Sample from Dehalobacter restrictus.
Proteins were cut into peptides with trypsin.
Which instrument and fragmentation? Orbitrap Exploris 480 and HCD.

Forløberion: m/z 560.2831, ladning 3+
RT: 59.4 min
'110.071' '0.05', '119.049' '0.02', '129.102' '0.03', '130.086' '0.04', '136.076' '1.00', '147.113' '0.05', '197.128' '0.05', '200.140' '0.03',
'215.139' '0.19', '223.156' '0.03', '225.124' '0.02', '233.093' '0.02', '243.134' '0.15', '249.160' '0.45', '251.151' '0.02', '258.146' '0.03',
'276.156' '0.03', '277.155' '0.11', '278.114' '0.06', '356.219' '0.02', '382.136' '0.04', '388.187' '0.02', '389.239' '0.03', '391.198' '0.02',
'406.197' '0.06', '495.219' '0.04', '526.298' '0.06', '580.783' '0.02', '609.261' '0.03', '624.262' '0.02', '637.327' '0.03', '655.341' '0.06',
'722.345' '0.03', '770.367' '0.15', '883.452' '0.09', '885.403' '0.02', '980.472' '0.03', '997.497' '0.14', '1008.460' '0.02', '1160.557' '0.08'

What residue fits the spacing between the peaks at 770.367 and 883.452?
The peaks are 113.085 apart, matching leucine or isoleucine (L/I) with residue mass 113.084.

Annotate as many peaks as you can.
110.07: imm H | 129.10: y1-H2O | 130.09: y1-NH3 | 136.08: imm Y | 147.11: y1 | 215.14: int LE-CO | 223.16: int HI-CO | 225.12: int LE-H2O | 243.13: int LE | 249.16: a2 | 251.15: int HI | 258.15: y2-H2O | 276.16: y2 | 277.16: b2 | 278.11: int YN | 356.22: int LEL | 382.14: int DEH | 388.19: b3-H2O | 389.24: y3 | 391.20: int LYN | 406.20: b3 | 495.22: int IDEH | 526.30: y4 | 580.78: y9^2 | 637.33: y10^2 | 655.34: y5 | 770.37: y6 | 883.45: y7 | 980.47: y8-NH3 | 997.50: y8 | 1160.56: y9

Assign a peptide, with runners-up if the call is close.
YLELYNIDEHIEK [99%]

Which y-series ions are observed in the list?
y1, y2, y3, y4, y5, y6, y7, y8, y9 and y10.